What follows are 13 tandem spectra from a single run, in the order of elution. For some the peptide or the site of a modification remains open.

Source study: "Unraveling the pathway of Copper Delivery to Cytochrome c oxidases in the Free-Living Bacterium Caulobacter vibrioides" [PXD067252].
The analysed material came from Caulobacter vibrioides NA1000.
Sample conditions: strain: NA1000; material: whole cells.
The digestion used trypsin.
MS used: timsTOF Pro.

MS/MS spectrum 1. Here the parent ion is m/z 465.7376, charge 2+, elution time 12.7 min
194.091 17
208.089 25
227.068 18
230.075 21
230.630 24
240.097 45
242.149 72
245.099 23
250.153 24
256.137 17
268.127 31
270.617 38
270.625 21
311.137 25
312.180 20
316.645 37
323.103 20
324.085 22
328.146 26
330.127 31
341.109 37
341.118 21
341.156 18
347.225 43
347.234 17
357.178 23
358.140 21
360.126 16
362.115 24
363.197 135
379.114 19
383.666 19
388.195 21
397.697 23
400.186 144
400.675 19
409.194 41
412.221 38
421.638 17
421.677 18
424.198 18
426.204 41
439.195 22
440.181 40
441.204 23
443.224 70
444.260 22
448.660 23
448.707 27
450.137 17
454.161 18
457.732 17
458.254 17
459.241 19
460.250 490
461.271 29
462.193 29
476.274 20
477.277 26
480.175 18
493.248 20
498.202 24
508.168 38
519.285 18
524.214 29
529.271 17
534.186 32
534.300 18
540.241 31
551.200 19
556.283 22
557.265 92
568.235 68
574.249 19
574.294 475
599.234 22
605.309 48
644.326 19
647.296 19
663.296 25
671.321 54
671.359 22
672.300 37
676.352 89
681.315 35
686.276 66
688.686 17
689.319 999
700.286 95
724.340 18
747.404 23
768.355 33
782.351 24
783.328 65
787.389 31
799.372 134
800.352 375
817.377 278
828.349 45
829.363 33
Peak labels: 363.197 y3 +STR | 460.250 y4 +P | 230.630 y4²⁺ | 574.294 y5 +N | 689.319 y6 +D | 817.377 y7 +Q | 409.194 y7²⁺ | 242.149 b2 +LQ | 357.178 b3 +D | 443.224 y4-NH3 | 556.283 y5-H2O | 557.265 y5-NH3 | 672.300 y6-NH3 | 799.372 y7-H2O | 800.352 y7-NH3 | 400.186 y7-H2O²⁺ | 400.675 y7-NH3²⁺ | 230.075 int DN
Rank 1: LQDNPSTR [99%]
Theoretical neutral mass: 929.4567 Da | From protein: Large ribosomal subunit protein uL30 (rpmD, B8H4F2)

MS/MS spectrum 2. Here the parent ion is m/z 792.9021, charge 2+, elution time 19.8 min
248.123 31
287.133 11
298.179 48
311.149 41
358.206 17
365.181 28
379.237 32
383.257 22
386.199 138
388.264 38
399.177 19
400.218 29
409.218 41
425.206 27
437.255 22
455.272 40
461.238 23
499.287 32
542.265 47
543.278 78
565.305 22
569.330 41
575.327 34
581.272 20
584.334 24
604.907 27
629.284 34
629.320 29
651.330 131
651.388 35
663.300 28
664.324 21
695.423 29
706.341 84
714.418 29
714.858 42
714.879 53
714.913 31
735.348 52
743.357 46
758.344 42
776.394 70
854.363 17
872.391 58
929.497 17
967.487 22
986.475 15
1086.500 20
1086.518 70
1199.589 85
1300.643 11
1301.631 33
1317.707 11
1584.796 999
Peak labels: 542.265 y6 | 758.344 y8 +Q(deam)S | 872.391 y9 +N | 1086.518 y11 +TI | 1199.589 y12 +L | 1300.643 y13 +T | 714.858 y14²⁺ +Q | 743.357 y15²⁺ +G | 386.199 b4 | 499.287 b5 +L | 854.363 y9-H2O | 706.341 y14-NH3²⁺ | 695.423 b7-H2O | 358.206 a4 | 1584.796 prec | 287.133 int GQT | 400.218 int GQTL
Rank 1: VGQTLTINQ(deam)SHGGSGK [95%]
Theoretical neutral mass: 1583.7903 Da | From protein: ABC-type sulfate transport system, periplasmic component (CCNA_00288, A0A0H3C475)

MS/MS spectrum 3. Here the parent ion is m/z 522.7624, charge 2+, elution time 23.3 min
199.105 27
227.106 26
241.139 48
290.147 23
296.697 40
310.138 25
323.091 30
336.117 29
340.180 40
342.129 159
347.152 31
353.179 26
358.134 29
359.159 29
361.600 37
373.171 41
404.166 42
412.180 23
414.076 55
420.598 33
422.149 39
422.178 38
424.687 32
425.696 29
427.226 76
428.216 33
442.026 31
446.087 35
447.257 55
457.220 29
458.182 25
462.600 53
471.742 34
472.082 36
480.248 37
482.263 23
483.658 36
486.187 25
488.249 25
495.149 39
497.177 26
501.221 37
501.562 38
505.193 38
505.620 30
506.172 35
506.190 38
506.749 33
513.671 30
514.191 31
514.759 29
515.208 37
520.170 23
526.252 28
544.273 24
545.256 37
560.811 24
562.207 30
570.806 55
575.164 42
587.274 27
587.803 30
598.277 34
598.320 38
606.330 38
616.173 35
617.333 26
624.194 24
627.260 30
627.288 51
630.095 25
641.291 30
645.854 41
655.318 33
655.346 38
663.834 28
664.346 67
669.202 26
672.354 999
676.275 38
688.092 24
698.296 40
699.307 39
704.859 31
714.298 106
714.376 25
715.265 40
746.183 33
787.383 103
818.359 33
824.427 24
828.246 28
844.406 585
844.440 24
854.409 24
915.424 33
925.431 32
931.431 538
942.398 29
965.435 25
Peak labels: 672.354 y6 | 787.383 y7 +D | 844.406 y8 +G | 931.431 y9 +S | 373.171 b4 | 714.298 b7 +PED | 655.318 y6-NH3 | 457.220 y9-H2O²⁺ | 342.129 int DPE | 526.252 int PEDIA
Rank 1: LSGDPEDIAK [98%]
Theoretical neutral mass: 1043.5135 Da | From protein: Urocanate hydratase (hutU, B8H2R9)

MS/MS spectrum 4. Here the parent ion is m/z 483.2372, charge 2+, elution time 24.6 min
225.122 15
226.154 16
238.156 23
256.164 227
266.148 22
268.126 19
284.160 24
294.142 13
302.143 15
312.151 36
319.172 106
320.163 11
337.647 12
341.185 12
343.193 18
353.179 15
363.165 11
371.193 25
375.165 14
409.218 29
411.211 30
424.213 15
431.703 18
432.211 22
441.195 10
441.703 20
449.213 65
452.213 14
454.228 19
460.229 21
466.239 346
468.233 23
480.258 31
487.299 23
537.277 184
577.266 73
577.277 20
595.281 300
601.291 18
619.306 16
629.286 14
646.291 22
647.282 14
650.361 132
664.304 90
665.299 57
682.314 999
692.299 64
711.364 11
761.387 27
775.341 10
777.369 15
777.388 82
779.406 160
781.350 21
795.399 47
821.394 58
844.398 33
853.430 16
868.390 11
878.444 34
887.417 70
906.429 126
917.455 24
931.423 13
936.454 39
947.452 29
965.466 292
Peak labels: 319.172 y3 +GSR | 466.239 y4 +F | 595.281 y5 +E | 682.314 y6 +S | 795.399 y7 +L | 284.160 b3 +ST(-h2o)L | 371.193 b4 +S | 302.143 y3-NH3 | 449.213 y4-NH3 | 577.277 y5-H2O | 664.304 y6-H2O | 777.388 y7-H2O | 266.148 b3-H2O | 353.179 b4-H2O | 629.286 b6-H2O | 256.164 a3 | 965.466 prec
Rank 1: ST(-h2o)LSEFGSR [65%] or S(-h2o)TLSEFGSR [25%]
From protein: Glycosyltransferase (CCNA_00466, A0A0H3C5G9)

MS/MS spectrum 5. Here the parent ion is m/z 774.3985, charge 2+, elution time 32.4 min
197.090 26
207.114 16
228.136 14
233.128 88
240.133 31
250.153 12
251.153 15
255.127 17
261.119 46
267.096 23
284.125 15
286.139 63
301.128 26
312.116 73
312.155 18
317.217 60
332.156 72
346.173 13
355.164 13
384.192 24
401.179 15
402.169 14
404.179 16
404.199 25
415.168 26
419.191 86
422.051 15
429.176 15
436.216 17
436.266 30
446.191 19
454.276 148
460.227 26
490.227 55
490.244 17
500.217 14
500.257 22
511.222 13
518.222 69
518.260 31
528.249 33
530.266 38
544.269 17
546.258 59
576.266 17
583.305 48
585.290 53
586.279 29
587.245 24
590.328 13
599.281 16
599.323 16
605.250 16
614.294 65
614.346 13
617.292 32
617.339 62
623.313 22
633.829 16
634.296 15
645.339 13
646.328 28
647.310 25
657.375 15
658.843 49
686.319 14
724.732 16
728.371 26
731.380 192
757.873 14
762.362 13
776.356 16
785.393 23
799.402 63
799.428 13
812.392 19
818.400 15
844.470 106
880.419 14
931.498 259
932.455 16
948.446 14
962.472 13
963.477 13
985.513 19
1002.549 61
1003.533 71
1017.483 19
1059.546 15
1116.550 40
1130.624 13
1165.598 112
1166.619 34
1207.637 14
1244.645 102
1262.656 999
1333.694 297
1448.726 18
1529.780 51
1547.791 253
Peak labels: 317.217 y3 +IGK | 454.276 y4 +H | 617.339 y5 +Y | 731.380 y6 +N | 844.470 y7 +I | 931.498 y8 +S | 1002.549 y9 +A | 1165.598 y10 +Y | 583.305 y10²⁺ | 1262.656 y11 +P | 1333.694 y12 +A | 1448.726 y13 +D | 286.139 b3 +VDA | 546.258 b5 +PY | 617.292 b6 +A | 436.266 y4-H2O | 985.513 y9-NH3 | 1244.645 y11-H2O | 623.313 y11-NH3²⁺ | 658.843 y12-NH3²⁺ | 197.090 b2-H2O | 528.249 b5-H2O | 599.281 b6-H2O | 686.319 b7-H2O | 799.402 b8-H2O | 518.260 a5 | 1547.791 prec | 228.136 int IN | 284.125 int DAP | 301.128 int YH | 415.168 int NYH | 419.191 int PYAS
Rank 1: VDAPYASINYHIGK [50%] or VDAPYASLNYHIGK [50%]

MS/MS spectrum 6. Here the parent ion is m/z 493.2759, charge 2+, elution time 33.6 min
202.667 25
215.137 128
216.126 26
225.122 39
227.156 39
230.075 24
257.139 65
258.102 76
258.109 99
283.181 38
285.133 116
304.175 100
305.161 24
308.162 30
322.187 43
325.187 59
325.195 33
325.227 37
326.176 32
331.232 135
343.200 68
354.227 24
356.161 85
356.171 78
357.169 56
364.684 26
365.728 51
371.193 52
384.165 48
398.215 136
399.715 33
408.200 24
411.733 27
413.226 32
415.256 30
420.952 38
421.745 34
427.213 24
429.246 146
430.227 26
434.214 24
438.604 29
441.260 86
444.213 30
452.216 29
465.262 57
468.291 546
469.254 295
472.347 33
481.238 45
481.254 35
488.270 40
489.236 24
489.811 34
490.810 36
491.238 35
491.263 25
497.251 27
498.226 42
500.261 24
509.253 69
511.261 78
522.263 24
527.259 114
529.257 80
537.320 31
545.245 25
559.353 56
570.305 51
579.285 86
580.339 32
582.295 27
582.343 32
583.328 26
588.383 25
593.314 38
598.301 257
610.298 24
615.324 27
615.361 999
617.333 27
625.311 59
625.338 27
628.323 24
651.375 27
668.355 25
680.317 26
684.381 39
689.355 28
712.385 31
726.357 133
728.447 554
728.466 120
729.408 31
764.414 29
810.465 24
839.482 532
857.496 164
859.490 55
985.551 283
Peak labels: 331.232 y3 +ALK | 468.291 y4 +H | 615.361 y5 +F | 728.447 y6 +I | 857.496 y7 +E | 429.246 y7²⁺ | 258.109 b3 +GAE | 371.193 b4 +I | 726.357 b7 +FHA | 839.482 y7-H2O | 343.200 a4 | 985.551 prec | 257.139 int FH-CO | 285.133 int FH | 322.187 int HAL | 356.171 int FHA | 469.254 int IFHA | 527.259 int EIFH
Rank 1: GAEIFHALK [99%]
Theoretical neutral mass: 984.5393 Da | From protein: Enolase (eno, B8GW68)

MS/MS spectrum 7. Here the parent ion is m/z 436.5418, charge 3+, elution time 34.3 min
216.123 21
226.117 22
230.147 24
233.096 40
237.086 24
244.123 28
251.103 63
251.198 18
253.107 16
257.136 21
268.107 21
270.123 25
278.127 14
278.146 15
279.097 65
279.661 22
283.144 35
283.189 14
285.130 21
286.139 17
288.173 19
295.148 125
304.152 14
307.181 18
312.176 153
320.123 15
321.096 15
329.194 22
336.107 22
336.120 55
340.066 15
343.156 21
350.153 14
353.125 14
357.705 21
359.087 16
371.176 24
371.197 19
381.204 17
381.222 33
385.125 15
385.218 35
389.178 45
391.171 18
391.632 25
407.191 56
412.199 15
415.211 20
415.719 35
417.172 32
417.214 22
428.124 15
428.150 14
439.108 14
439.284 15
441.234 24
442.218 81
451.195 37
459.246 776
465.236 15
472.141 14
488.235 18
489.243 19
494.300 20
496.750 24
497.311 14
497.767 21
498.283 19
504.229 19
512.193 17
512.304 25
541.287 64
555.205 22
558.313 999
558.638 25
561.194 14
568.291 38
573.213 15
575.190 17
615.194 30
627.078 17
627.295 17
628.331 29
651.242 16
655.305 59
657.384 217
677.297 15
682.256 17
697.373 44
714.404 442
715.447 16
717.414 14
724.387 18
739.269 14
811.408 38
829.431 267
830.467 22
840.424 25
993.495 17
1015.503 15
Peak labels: -
Rank 1: unassigned

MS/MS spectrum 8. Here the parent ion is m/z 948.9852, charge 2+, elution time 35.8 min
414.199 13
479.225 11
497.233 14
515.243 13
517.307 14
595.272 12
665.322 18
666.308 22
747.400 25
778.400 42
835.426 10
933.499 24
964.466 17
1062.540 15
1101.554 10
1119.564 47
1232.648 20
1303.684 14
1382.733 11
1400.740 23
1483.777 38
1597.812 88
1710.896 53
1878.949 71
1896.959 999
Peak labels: 517.307 y5 | 747.400 y7 +TE | 933.499 y9 +SV | 1062.540 y10 +E | 1119.564 y11 +G | 1232.648 y12 +L | 1303.684 y13 +A | 1400.740 y14 +P | 1483.777 y15 +T(-h2o) | 1597.812 y16 +N | 1710.896 y17 +I | 414.199 b4 | 497.233 b5 +T(-h2o) | 665.322 b7 +PA | 778.400 b8 +L | 835.426 b9 +G | 964.466 b10 +E | 1101.554 y11-H2O | 1382.733 y14-H2O | 479.225 b5-H2O | 1896.959 prec
Rank 1: ADINT(-h2o)PALGESVTEATVAR [90%]
Theoretical neutral mass: 1895.9589 Da | From protein: Dihydrolipoyllysine-residue succinyltransferase component of 2-oxoglutarate dehydrogenase complex (sucB, A0A0H3C529)

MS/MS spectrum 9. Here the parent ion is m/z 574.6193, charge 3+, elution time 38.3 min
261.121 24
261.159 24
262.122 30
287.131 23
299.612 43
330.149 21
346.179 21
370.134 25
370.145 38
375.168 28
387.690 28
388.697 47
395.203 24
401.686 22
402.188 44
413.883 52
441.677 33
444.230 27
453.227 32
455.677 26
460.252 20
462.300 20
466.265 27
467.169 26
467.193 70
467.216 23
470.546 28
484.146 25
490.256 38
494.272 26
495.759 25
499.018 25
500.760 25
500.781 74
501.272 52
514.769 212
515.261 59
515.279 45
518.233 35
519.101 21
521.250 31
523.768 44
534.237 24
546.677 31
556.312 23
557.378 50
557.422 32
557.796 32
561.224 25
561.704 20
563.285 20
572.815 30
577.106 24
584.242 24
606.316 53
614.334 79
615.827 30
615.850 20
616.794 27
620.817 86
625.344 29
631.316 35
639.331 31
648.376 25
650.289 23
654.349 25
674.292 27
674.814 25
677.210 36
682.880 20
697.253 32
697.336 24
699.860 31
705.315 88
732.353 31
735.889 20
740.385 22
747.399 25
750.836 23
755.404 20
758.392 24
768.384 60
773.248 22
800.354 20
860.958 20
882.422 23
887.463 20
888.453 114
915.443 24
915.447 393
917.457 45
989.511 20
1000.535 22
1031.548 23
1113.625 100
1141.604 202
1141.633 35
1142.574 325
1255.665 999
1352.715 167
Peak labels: 370.145 y3 +YGM | 467.193 y4 +P | 631.316 b6 | 768.384 b7 +H | 915.447 b8 +F | 514.769 b9²⁺ +L | 1141.604 b10 +I | 1255.665 b11 +N | 1352.715 b12 +P | 758.392 b13²⁺ +Y | 740.385 a7 | 1113.625 a10 | 261.159 int FL | 375.168 int NPY | 518.233 int PGPEH
Rank 1: IPGPEHHFLINPYGM [99%]
Theoretical neutral mass: 1720.8395 Da | From protein: Putative aldolase class 2 protein CC_1201 (CC_1201, Q9A8Z4)

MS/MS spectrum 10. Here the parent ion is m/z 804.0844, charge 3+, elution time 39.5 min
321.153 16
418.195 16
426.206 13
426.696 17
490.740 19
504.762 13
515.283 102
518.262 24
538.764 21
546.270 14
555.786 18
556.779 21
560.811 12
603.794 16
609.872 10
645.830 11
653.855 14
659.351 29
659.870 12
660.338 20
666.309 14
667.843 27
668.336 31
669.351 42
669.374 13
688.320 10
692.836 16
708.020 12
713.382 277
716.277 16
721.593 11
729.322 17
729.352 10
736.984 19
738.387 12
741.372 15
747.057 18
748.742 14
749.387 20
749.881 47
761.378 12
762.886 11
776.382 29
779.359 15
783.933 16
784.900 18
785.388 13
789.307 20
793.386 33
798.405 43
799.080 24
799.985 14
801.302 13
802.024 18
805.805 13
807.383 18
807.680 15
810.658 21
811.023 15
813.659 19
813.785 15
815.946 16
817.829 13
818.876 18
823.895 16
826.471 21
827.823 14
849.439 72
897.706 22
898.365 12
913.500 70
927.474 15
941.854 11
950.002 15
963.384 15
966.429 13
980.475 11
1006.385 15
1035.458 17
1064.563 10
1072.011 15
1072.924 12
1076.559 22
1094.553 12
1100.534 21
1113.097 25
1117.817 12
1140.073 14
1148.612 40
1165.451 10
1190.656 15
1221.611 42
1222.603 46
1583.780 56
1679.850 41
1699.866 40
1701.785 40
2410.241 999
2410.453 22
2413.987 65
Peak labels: -
Rank 1: none found

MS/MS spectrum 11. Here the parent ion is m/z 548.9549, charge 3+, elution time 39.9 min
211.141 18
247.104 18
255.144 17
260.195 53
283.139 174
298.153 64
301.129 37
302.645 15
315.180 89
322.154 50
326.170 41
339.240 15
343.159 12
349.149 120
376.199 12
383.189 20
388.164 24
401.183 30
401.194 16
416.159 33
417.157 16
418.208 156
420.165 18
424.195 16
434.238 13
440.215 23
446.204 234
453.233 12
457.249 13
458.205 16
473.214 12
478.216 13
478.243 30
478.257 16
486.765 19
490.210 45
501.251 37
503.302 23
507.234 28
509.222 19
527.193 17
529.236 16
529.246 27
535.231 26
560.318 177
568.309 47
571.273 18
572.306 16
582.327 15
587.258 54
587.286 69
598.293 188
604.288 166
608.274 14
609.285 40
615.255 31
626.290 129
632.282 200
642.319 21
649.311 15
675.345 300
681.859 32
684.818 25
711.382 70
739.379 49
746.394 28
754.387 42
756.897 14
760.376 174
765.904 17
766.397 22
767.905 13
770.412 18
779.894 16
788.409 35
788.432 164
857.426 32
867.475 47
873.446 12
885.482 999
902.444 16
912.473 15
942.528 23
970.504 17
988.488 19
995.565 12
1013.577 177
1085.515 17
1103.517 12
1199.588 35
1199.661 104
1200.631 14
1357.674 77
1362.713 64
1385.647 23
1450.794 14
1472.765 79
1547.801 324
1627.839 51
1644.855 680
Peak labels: 260.195 y2 +IK | 503.302 y4 +GW | 560.318 y5 +G | 675.345 y6 +D | 788.432 y7 +L | 885.482 y8 +P | 1013.577 y9 +K | 1199.661 y10 +W | 1362.713 y11 +Y | 681.859 y11²⁺ | 1547.801 y13 +GQ | 283.139 b3 +PGQ | 446.204 b4 +Y | 632.282 b5 +W | 760.376 b6 +K | 857.426 b7 +P | 970.504 b8 +L | 1199.588 b11 +DGG | 1385.647 b12 +W | 770.412 y7-H2O | 867.475 y8-H2O | 434.238 y8-H2O²⁺ | 995.565 y9-H2O | 1472.765 y12-H2O | 765.904 y13-NH3²⁺ | 615.255 b5-NH3 | 684.818 b12-NH3²⁺ | 255.144 a3 | 418.208 a4 | 604.288 a5 | 1357.674 a12 | 1644.855 prec | 301.129 int GGW | 315.180 int WK | 326.170 int PLD | 339.240 int KPL | 343.159 int LDGG | 349.149 int GQY | 383.189 int PLDG | 416.159 int DGGW | 440.215 int PLDGG | 478.243 int YWK | 535.231 int GQYW | 626.290 int PLDGGW
Rank 1: PGQYWKPLDGGWIK [99%]
Theoretical neutral mass: 1643.8460 Da | From protein: DUF1318 domain-containing protein (CCNA_03667, A0A0H3CDZ2)

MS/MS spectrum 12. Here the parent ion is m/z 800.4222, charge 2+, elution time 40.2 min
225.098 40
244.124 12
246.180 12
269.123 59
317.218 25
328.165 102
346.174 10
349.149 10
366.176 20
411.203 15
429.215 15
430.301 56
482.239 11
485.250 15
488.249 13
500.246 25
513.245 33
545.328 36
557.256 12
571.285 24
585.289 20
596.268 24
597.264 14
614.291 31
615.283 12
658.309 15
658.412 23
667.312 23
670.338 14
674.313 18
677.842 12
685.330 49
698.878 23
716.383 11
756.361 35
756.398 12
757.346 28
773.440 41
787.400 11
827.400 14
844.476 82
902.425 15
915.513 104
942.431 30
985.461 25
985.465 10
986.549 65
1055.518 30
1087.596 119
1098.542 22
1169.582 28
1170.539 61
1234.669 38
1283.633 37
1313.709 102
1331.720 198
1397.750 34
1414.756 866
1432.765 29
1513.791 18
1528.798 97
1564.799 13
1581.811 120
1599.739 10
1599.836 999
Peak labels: 246.180 y2 +VK | 317.218 y3 +A | 430.301 y4 +L | 545.328 y5 +D | 658.412 y6 +I | 773.440 y7 +D | 844.476 y8 +A | 915.513 y9 +A | 986.549 y10 +A | 1087.596 y11 +T | 1234.669 y12 +F | 1331.720 y13 +P | 1414.756 y14 +T(-h2o) | 1528.798 y15 +N | 269.123 b3 +ANT(-h2o) | 366.176 b4 +P | 513.245 b5 +F | 614.291 b6 +T | 685.330 b7 +A | 756.361 b8 +A | 827.400 b9 +A | 942.431 b10 +D | 1055.518 b11 +I | 1170.539 b12 +D | 1283.633 b13 +L | 1313.709 y13-H2O | 698.878 y14-H2O²⁺ | 349.149 b4-NH3 | 597.264 b6-NH3 | 667.312 b7-H2O | 485.250 a5 | 1599.836 prec | 328.165 int T(-h2o)PF | 346.174 int PFT | 429.215 int T(-h2o)PFT | 488.249 int PFTAA
Rank 1: ANT(-h2o)PFTAAADIDLAVK [80%]

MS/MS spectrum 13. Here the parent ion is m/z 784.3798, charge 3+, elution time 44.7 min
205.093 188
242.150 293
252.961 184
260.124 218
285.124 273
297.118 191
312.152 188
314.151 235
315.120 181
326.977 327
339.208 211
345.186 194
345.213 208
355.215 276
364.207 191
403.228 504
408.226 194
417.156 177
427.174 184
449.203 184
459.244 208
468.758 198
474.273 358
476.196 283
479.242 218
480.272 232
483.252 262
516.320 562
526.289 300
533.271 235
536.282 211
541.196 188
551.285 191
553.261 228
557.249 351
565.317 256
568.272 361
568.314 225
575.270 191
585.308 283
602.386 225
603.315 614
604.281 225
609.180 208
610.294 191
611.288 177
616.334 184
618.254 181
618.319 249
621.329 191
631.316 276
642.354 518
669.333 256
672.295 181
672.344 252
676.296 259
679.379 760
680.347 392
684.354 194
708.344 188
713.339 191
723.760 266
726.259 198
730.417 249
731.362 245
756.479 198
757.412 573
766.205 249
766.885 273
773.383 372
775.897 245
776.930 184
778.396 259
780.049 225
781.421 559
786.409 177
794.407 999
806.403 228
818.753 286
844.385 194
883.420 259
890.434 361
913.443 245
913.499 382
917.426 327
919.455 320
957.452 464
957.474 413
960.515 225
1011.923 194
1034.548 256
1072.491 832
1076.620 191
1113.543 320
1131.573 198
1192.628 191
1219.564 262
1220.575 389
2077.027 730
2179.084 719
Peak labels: 403.228 y5 | 516.320 y6 +L | 679.379 y7 +Y | 794.407 y8 +D | 957.474 y9 +Y | 479.242 y9²⁺ | 1072.491 y10 +D | 1219.564 y11 +F | 610.294 y11²⁺ | 205.093 b2 +FG | 474.273 b5 +VIG | 603.315 b6 +E | 731.362 b7 +Q | 917.426 b9 +AD | 1131.573 b11 +LT | 708.344 y13-H2O²⁺ | 585.308 b6-H2O | 1113.543 b11-H2O | 242.150 int LGA | 449.203 int DYLG | 541.196 int FDYD | 1220.575 y11 13C
Rank 1: FGVIGEQADLTFDYDYLGAGAK isolated at M+1 [99%]
Theoretical neutral mass: 2349.1165 Da | From protein: NADH-quinone oxidoreductase (nuoG, A0A0H3C8S6)